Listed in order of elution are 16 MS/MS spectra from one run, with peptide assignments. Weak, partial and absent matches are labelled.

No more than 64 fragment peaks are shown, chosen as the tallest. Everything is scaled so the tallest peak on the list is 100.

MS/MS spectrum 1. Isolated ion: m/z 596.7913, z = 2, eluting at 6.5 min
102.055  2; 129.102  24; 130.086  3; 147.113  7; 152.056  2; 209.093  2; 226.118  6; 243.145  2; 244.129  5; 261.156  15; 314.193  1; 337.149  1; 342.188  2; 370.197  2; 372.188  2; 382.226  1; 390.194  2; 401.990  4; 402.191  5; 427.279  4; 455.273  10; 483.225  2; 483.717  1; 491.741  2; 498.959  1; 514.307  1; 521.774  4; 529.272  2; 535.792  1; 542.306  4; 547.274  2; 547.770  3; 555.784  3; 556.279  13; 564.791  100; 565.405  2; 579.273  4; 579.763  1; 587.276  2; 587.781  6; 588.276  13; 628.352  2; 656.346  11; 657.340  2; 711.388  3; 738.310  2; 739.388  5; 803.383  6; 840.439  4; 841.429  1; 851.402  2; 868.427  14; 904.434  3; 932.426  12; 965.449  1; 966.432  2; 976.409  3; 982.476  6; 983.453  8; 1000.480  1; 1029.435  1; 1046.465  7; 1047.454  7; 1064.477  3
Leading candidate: RGQISNM(+15.99)ENK [very strong, 99%]
Theoretical neutral mass: 1191.5666 Da; Cleavages seen: 7 of 9; Neutral mass: 1191.568 Da
Peak identities:
147.113  y1
261.156  y2
390.194  y3
738.310  y6
342.188  b3
455.273  b4
542.306  b5
656.346  b6
803.383  b7
402.191  b7 2+
932.426  b8
1046.465  b9
129.102  y1-H2O
130.086  y1-NH3
243.145  y2-H2O
244.129  y2-NH3
372.188  y3-H2O
587.276  y5-CH4SO
739.388  b7-CH4SO
868.427  b8-CH4SO
982.476  b9-CH4SO
1029.435  b9-NH3
314.193  a3
427.279  a4
514.307  a5
628.352  a6
904.434  a8
564.791  prec-CH4SO 2+
587.781  prec-H2O 2+
588.276  prec-NH3 2+
102.055  E immonium

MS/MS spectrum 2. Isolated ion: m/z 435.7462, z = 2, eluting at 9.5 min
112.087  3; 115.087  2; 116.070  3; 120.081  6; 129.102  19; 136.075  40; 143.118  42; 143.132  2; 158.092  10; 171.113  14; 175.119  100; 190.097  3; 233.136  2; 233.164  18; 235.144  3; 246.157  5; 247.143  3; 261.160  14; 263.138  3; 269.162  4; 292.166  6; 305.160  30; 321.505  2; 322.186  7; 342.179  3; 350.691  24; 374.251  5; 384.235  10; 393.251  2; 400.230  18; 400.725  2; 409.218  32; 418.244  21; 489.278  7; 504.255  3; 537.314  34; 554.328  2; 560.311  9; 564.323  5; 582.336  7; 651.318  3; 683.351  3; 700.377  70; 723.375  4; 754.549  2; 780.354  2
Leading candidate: AVYKYAR [very strong, 99%]
Theoretical neutral mass: 869.4759 Da; Cleavages seen: 6 of 6; Neutral mass: 869.478 Da
Peak identities:
175.119  y1
246.157  y2
409.218  y3
537.314  y4
269.162  y4 2+
700.377  y5
350.691  y5 2+
400.230  y6 2+
171.113  b2
158.092  y1-NH3
683.351  y5-NH3
342.179  y5-NH3 2+
143.118  a2
235.144  internal VY-CO
263.138  internal VY
292.166  internal YK
112.087  R-NH3 immonium
136.075  Y immonium
Likely interfering peptide: RGIGPTYADKAR (3+), giving y3 374.251, b4 384.235, y4 489.278, y5 560.311, b6 582.336, y6 723.375

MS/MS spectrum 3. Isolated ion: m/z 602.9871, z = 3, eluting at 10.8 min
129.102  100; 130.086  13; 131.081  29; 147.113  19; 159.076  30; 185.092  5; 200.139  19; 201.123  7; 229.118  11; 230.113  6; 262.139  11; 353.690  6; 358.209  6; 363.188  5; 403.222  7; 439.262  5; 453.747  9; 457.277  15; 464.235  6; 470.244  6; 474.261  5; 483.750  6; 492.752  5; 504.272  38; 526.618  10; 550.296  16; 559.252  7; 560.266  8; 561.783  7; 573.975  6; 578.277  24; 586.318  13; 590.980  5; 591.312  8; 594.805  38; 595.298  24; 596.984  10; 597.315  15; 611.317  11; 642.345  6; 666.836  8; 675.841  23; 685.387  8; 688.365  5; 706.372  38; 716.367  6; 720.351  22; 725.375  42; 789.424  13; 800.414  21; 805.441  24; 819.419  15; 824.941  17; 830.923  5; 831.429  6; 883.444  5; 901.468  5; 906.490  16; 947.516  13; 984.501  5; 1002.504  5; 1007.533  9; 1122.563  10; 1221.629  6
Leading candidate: SAAKVEVDTTVKNTTDK [very strong, 99%]
Theoretical neutral mass: 1805.9371 Da; Cleavages seen: 16 of 16; Neutral mass: 1805.939 Da
Peak identities:
147.113  y1
262.139  y2
363.188  y3
464.235  y4
578.277  y5
706.372  y6
353.690  y6 2+
805.441  y7
403.222  y7 2+
906.490  y8
453.747  y8 2+
1007.533  y9
504.272  y9 2+
1122.563  y10
561.783  y10 2+
1221.629  y11
611.317  y11 2+
675.841  y12 2+
725.375  y13 2+
789.424  y14 2+
526.618  y14 3+
824.941  y15 2+
550.296  y15 3+
573.975  y16 3+
159.076  b2
230.113  b3
358.209  b4
457.277  b5
586.318  b6
685.387  b7
800.414  b8
901.468  b9
1002.504  b10
830.923  b16 2+
129.102  y1-H2O
130.086  y1-NH3
560.266  y5-H2O
688.365  y6-H2O
666.836  y12-H2O 2+
716.367  y13-H2O 2+
439.262  b5-H2O
883.444  b9-H2O
984.501  b10-H2O
492.752  b10-H2O 2+
131.081  a2
596.984  prec-H2O 3+
597.315  prec-NH3 3+
200.139  internal AK
201.123  internal TV
229.118  internal VE
831.429  b16 2+ M+1

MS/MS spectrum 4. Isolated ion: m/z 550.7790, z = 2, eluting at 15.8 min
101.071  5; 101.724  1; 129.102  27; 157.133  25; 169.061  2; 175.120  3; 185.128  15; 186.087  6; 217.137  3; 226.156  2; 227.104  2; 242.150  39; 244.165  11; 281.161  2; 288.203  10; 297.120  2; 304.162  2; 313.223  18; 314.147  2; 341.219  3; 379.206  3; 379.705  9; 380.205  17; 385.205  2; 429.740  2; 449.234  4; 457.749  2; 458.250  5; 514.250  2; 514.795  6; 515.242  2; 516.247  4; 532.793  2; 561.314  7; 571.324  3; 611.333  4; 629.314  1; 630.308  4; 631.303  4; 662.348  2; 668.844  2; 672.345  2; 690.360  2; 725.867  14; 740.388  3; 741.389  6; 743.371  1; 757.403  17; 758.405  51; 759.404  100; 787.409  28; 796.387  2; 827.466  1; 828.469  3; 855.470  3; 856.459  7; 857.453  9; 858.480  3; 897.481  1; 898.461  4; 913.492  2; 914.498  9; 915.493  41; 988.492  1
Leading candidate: GQQPEPFAAR [strong, 90%]
Theoretical neutral mass: 1099.5411 Da; Cleavages seen: 5 of 9; Neutral mass: 1099.543 Da
Peak identities:
175.120  y1
561.314  y5
281.161  y5 2+
690.360  y6
787.409  y7
186.087  b2
314.147  b3
672.345  y6-H2O
385.205  y7-H2O 2+
449.234  y8-H2O 2+
169.061  b2-NH3
297.120  b3-NH3
101.071  Q immonium
Likely interfering peptide: ALGVPMREPK (2+), giving b2 185.128, b3 242.150, y2 244.165, b4 341.219, y6 757.403, y8 913.492

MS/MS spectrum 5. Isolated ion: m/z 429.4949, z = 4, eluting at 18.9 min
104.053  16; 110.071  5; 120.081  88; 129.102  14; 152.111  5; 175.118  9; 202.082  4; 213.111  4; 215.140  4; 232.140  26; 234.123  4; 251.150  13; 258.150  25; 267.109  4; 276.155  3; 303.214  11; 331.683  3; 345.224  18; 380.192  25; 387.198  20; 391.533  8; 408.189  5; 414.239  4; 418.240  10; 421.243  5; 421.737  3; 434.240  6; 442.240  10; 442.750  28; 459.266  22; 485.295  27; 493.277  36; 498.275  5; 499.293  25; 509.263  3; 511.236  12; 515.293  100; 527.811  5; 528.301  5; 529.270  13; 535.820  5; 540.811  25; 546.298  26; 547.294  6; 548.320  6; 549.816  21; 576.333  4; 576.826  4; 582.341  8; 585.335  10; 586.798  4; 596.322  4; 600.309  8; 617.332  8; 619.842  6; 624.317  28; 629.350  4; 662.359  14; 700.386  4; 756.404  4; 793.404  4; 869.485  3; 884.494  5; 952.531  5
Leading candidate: KGLGSRVEGITASNLGR [very strong, 99%]
Theoretical neutral mass: 1713.9486 Da; Cleavages seen: 9 of 16; Neutral mass: 1713.950 Da
Peak identities:
175.118  y1
232.140  y2
345.224  y3
459.266  y4
546.298  y5
617.332  y6
414.239  b8 2+
884.494  b9
442.750  b9 2+
499.293  b10 2+
549.816  b11 2+
585.335  b12 2+
442.240  y4-NH3
529.270  y5-NH3
600.309  y6-NH3
582.341  b6-NH3
434.240  b9-NH3 2+
540.811  b11-H2O 2+
576.333  b12-H2O 2+
576.826  b12-NH3 2+
619.842  b13-H2O 2+
Likely interfering peptide: LHELMFPDRK (3+), giving b2 251.150, y2 303.214, b3 380.192, y3 418.240, b4 493.277, y4 515.293, b5 624.317, y5 662.359, y6 793.404

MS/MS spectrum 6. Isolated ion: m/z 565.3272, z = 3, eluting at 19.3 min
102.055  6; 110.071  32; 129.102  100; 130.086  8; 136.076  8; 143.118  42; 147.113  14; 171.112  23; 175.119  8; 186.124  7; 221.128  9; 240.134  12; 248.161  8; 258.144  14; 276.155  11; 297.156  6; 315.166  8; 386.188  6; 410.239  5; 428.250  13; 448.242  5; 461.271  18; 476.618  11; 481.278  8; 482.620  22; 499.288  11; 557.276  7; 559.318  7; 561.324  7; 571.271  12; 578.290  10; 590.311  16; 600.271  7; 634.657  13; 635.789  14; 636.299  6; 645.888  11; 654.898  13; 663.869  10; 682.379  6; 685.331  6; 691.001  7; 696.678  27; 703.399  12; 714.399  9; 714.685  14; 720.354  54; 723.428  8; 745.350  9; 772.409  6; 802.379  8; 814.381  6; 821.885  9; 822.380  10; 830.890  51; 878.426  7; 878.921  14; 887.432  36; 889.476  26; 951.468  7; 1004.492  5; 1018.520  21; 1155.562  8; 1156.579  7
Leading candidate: TFHGQPLRVLVDRR [strong, 90%]
Theoretical neutral mass: 1692.9536 Da; Cleavages seen: 4 of 13; Neutral mass: 1692.960 Da
Peak identities:
175.119  y1
654.898  y11 2+
723.428  y12 2+
482.620  y12 3+
386.188  b3
682.379  b12 2+
645.888  y11-H2O 2+
221.128  a2
559.318  prec-H2O 3+
110.071  H immonium
Likely interfering peptide: VAGEKLGNGNYHEWIEGKEK (4+), giving y1 147.113, b2 171.112, y2 276.155, y4 461.271, y5 590.311, y6 703.399, y7 889.476, y8 1018.520

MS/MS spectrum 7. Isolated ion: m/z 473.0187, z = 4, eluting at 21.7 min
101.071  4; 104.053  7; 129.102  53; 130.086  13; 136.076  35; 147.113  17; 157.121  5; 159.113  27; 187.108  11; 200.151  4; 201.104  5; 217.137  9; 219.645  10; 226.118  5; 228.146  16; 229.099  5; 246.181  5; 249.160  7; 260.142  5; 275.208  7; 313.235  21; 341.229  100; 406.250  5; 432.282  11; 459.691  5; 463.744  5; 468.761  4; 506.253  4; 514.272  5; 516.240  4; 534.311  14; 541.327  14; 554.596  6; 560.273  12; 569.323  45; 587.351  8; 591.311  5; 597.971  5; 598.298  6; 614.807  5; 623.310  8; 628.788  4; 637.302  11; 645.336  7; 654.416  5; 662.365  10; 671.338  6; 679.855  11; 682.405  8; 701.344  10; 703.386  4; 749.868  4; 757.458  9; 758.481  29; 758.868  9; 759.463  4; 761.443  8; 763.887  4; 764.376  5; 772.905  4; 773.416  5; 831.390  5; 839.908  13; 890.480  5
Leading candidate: KNTKDEPRFELVSVVK [strong, 90%]
Theoretical neutral mass: 1888.0418 Da; Cleavages seen: 7 of 15; Neutral mass: 1888.046 Da
Peak identities:
147.113  y1
246.181  y2
432.282  y4
587.351  y10 2+
623.310  b10 2+
679.855  b11 2+
772.905  b13 2+
129.102  y1-H2O
130.086  y1-NH3
226.118  b2-NH3
671.338  b11-NH3 2+
468.761  prec-NH3 4+
Likely interfering peptide: RAIPMIYNKMDHEVQGAMKK (5+), giving b2 228.146, y2 275.208, b3 341.229, y3 406.250, b5 569.323, y6 662.365, b6 682.405, y8 890.480

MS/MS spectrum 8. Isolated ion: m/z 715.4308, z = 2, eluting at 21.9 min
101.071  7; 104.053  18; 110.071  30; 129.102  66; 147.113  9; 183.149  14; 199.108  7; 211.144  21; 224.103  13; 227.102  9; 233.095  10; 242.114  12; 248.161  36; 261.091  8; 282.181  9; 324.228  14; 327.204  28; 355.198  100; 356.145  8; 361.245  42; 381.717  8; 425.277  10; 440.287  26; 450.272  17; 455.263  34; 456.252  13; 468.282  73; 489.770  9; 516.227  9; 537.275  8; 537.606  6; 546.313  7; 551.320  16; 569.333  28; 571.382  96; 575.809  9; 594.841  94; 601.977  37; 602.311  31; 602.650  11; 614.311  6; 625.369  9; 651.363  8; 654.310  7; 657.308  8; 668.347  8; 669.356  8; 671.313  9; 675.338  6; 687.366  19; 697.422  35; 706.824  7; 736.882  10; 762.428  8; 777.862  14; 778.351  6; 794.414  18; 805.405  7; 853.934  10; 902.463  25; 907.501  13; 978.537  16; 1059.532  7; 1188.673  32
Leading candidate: KIPLALGKDVYGR [strong, 90%]
Theoretical neutral mass: 1428.8453 Da; Cleavages seen: 5 of 12; Neutral mass: 1428.847 Da
Peak identities:
794.414  y7
907.501  y8
978.537  y9
489.770  y9 2+
546.313  y10 2+
1188.673  y11
594.841  y11 2+

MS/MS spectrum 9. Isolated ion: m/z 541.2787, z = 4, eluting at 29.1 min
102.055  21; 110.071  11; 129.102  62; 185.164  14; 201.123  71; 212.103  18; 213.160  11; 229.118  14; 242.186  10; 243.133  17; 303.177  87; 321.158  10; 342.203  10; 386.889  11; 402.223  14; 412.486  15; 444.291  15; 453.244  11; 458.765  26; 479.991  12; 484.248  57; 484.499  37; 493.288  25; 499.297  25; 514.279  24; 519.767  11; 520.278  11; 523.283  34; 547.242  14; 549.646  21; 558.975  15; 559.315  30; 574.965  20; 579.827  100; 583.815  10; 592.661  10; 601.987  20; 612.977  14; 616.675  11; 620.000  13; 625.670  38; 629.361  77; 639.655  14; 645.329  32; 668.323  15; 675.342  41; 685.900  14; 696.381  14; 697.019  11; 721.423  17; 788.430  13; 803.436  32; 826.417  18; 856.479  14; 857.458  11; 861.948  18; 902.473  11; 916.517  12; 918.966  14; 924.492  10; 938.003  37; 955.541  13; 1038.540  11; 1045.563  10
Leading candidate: DIPNAGDEALKNLDHDGVIR [very strong, 99%]
Theoretical neutral mass: 2161.0764 Da; Cleavages seen: 10 of 19; Neutral mass: 2161.086 Da
Peak identities:
444.291  y4
559.315  y5
696.381  y6
924.492  y8
1038.540  y9
519.767  y9 2+
583.815  y10 2+
826.417  y15 2+
861.948  y16 2+
574.965  y16 3+
918.966  y17 2+
612.977  y17 3+
645.329  y18 3+
484.248  y18 4+
229.118  b2
201.123  a2
102.055  E immonium
110.071  H immonium
484.499  y18 4+ M+1

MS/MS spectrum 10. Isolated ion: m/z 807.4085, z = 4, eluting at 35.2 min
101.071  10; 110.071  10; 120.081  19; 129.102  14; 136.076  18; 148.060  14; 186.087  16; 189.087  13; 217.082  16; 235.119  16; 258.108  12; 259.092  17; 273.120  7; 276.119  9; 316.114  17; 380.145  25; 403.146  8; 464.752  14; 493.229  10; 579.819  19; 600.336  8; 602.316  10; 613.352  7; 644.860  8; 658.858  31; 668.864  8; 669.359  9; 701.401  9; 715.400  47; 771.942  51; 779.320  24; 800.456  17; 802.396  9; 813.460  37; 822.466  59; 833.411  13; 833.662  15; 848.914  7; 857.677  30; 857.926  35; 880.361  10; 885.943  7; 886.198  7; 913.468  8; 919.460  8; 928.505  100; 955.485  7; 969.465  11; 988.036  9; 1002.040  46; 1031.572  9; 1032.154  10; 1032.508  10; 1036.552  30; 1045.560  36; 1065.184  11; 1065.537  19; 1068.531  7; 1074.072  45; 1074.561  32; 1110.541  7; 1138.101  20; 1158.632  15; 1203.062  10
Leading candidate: VERGEAPLFNSHMLDASTLPMAENLKLSR [weak, 60%]
Neutral mass: 3225.605 Da
Peak identities:
1158.632  y10
579.819  y10 2+
848.914  b15 2+
969.465  b18-H2O 2+
110.071  H immonium
120.081  F immonium

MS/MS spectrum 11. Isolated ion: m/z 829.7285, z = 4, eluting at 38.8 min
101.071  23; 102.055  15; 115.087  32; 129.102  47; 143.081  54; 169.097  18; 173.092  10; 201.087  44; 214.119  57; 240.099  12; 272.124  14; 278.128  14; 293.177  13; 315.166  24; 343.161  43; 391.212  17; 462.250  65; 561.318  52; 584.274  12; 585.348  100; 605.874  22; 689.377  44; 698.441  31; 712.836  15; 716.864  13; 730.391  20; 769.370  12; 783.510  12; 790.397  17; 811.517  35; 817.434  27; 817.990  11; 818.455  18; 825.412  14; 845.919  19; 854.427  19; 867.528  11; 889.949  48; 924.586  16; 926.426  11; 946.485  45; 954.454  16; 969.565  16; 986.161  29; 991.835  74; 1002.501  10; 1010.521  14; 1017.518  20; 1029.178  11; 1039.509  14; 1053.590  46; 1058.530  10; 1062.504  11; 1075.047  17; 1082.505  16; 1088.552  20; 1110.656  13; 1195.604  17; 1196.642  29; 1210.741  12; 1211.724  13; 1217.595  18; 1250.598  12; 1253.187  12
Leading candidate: KLSDILLGEKIPLDVVNEQTGEIIIPANRK [strong, 90%]
Theoretical neutral mass: 3314.8813 Da; Cleavages seen: 11 of 29; Neutral mass: 3314.885 Da
Peak identities:
585.348  y5
293.177  y5 2+
698.441  y6
811.517  y7
924.586  y8
1110.656  y10
1211.724  y11
561.318  y15 3+
1053.590  y19 2+
783.510  b7
969.565  b9
1210.741  b11
605.874  b11 2+
817.990  b15 2+
867.528  b16 2+
1196.642  b22 2+
1253.187  b23 2+
129.102  y1-H2O
315.166  internal GEK
101.071  Q immonium
102.055  E immonium
Likely interfering peptide: AAAEPDNKELQEQLAQFSKEAAEQQVALCR (4+), giving b2 143.081, b3 214.119, y2 278.128, b4 343.161, y3 391.212, y4 462.250, y6 689.377, y7 817.434, b9 926.426, y8 946.485, y9 1017.518, b10 1039.509, y10 1088.552, y11 1217.595

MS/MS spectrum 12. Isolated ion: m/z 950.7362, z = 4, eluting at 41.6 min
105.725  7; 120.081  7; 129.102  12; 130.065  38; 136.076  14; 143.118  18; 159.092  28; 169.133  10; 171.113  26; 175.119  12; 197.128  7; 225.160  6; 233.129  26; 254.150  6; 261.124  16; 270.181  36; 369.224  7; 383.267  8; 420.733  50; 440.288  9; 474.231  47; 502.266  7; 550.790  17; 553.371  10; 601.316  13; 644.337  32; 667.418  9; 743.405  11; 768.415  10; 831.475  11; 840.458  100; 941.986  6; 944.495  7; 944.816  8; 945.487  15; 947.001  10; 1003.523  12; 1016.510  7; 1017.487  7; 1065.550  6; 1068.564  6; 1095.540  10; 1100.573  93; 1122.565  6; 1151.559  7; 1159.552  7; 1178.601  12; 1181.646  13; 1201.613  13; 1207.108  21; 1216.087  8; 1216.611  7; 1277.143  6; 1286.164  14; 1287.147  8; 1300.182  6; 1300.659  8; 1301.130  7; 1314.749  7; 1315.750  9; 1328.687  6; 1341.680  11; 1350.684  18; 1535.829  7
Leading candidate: AVVLGLNPSAEKQMRDYLSGPEGWTPYPVGIPSDR [very strong, 99%]
Theoretical neutral mass: 3798.9039 Da; Cleavages seen: 17 of 34; Neutral mass: 3798.916 Da
Peak identities:
175.119  y1
474.231  y4
644.337  y6
743.405  y7
840.458  y8
420.733  y8 2+
1003.523  y9
502.266  y9 2+
1100.573  y10
550.790  y10 2+
1201.613  y11
601.316  y11 2+
171.113  b2
270.181  b3
383.267  b4
440.288  b5
553.371  b6
667.418  b7
1065.550  b20 2+
1178.601  b22 2+
1207.108  b23 2+
1350.684  b25 2+
1341.680  b25-H2O 2+
143.118  a2
169.133  internal PV-CO
197.128  internal PV
233.129  internal PY-CO
254.150  internal PVG
261.124  internal PY
136.076  Y immonium
159.092  W immonium

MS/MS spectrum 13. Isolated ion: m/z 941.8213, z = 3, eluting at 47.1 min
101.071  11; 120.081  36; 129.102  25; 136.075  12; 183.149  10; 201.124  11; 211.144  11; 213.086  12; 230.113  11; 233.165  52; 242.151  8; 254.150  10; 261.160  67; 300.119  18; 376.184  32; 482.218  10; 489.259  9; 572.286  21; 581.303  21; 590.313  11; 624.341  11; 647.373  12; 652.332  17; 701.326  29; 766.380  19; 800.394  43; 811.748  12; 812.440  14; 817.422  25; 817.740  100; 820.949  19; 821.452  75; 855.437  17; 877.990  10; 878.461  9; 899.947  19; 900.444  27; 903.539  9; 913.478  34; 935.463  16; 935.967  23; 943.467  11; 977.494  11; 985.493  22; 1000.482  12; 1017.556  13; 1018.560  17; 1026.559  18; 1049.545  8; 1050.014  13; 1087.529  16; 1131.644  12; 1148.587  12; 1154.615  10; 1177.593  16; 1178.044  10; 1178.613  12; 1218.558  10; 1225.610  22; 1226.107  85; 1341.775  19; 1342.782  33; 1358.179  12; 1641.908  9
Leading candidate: LFIPGPTEVAPEVLAAMSGPMMGHRSK [strong, 90%]
Theoretical neutral mass: 2822.4281 Da; Cleavages seen: 9 of 26; Neutral mass: 2822.442 Da
Peak identities:
943.467  y8
1000.482  y9
1087.529  y10
1218.558  y11
899.947  y17 2+
935.463  y18 2+
1148.587  y22 2+
1225.610  y24 2+
261.160  b2
129.102  y1-H2O
233.165  a2
120.081  F immonium
900.444  y17 2+ M+1
935.967  y18 2+ M+1

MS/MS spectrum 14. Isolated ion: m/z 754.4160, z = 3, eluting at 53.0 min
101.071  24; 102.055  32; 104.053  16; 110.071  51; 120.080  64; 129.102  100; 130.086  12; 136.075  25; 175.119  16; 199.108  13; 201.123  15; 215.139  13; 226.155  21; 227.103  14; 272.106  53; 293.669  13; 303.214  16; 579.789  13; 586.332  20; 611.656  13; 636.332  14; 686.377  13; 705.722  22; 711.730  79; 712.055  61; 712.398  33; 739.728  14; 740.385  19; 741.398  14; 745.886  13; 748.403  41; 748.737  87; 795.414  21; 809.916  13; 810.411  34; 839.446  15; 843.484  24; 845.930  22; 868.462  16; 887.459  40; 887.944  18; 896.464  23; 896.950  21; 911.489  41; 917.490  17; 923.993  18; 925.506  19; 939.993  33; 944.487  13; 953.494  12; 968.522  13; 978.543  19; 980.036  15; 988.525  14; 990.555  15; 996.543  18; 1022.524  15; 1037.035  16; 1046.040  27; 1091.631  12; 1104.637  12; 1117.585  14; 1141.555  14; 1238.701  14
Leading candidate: EAARTAARMAELFLNSLLRQ [weak, 60%]
Neutral mass: 2260.226 Da
Peak identities:
990.555  y8
917.490  y16 2+
579.789  b11 2+
636.332  b12 2+
980.036  b18 2+
712.398  y6-H2O
810.411  b8-NH3
1141.555  b11-NH3
102.055  a1
748.403  prec-H2O 3+
748.737  prec-NH3 3+
101.071  Q immonium
104.053  M immonium
120.080  F immonium

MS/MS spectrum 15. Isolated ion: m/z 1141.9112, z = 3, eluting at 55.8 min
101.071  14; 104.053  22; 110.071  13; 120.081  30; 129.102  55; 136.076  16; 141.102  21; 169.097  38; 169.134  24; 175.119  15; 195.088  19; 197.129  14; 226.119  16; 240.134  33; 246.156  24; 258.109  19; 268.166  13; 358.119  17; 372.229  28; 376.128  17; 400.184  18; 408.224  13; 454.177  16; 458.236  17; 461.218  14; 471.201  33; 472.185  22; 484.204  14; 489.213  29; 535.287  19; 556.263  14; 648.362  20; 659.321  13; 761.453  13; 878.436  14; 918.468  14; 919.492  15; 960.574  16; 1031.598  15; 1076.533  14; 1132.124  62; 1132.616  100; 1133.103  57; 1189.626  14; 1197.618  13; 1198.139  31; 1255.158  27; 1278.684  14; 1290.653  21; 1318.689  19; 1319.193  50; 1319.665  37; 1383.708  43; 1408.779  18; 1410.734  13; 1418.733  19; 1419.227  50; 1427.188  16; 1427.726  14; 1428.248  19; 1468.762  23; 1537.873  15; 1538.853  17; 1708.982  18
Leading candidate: NGCTLVAEGANMPTDLEGIETYLAAKILYGPAK [strong, 90%]
Theoretical neutral mass: 3422.7102 Da; Cleavages seen: 13 of 32; Neutral mass: 3422.712 Da
Peak identities:
372.229  y4
535.287  y5
648.362  y6
761.453  y7
960.574  y9
1537.873  y14
1132.124  y21 2+
1197.618  y22 2+
1318.689  y25 2+
1418.733  y27 2+
376.128  b4
489.213  b5
659.321  b7
129.102  y1-H2O
358.119  b4-H2O
471.201  b5-H2O
472.185  b5-NH3
461.218  a5
226.119  internal GPA
258.109  internal AEG
556.263  internal PTDLE
104.053  M immonium
136.076  Y immonium
1132.616  y21 2+ M+1
1319.193  y25 2+ M+1
1419.227  y27 2+ M+1

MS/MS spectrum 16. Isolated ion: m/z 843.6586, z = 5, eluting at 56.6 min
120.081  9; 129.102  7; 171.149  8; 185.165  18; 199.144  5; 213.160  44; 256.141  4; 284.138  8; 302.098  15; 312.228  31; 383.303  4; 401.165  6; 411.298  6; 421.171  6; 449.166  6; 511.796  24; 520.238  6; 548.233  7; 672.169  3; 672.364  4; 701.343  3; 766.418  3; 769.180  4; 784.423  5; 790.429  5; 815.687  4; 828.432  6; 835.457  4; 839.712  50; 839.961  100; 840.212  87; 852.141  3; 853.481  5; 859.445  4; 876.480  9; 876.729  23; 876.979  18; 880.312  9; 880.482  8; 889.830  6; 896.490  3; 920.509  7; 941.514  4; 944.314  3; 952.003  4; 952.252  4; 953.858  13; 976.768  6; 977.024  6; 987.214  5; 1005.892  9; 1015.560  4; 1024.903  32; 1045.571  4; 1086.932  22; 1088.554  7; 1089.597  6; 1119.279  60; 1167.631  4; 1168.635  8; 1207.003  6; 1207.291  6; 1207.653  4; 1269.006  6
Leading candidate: VLVVGEDFPWGGVTAEVVSRIVAEGFHLLDAPPQRLNAR [strong, 90%]
Theoretical neutral mass: 4213.2436 Da; Cleavages seen: 12 of 38; Neutral mass: 4213.257 Da
Peak identities:
511.796  y9 2+
853.481  y23 3+
896.490  y24 3+
953.858  y26 3+
1005.892  y28 3+
1024.903  y29 3+
1086.932  y30 3+
1119.279  y31 3+
213.160  b2
312.228  b3
411.298  b4
859.445  b8
1088.554  b31 3+
185.165  a2
383.303  a4
302.098  internal GED
401.165  internal VGED
449.166  internal GEDF
120.081  F immonium

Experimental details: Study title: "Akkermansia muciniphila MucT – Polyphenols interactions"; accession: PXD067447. Derived from Akkermansia muciniphila ATCC BAA-835. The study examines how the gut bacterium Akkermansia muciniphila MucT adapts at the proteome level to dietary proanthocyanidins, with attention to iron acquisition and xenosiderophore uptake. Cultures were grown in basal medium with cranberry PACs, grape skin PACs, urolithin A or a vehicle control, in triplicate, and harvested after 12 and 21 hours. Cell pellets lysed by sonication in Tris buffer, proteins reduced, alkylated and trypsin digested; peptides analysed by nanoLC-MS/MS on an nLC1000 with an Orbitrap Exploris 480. Recorded for this sample: strain: MucT (ATCC BAA-835); material: cells; medium: basal medium; treatment: vehicle control; time: 21 h. The proteins underwent trypsin digestion. Precursors were fragmented using HCD; instrument: Orbitrap Exploris 480.